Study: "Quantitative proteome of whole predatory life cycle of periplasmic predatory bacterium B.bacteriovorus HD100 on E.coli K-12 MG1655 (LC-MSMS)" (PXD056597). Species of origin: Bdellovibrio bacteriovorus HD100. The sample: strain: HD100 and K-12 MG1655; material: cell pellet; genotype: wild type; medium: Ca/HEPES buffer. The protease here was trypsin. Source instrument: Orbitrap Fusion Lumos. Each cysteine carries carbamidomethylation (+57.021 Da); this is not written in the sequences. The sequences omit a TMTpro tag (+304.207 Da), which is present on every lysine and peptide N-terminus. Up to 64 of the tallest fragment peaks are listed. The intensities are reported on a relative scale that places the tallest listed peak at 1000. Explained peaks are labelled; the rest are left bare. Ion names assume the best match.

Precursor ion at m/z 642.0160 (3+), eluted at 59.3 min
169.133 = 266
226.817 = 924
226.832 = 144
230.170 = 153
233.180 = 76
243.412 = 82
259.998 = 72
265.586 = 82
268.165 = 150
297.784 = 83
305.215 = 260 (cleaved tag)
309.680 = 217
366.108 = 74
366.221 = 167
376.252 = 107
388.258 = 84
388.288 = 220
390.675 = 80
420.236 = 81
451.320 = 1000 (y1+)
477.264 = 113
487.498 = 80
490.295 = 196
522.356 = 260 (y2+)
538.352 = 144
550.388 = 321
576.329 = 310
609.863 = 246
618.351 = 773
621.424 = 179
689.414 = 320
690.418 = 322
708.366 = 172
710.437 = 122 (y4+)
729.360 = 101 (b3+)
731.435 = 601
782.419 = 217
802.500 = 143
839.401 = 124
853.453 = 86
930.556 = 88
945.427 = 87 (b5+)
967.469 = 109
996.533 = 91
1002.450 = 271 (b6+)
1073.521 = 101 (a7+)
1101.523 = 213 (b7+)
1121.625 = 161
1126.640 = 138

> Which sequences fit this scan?
YTCTDGVLSTAK - secure, 99%
Probable co-eluting peptide: GDVIIGANQQAVK (3+, m/z 641.05): 477.264: b2+; 550.388: y2+; 576.329: b3+; 621.424: y3+; 689.414: b4+; 802.500: b5+; 930.556: b7+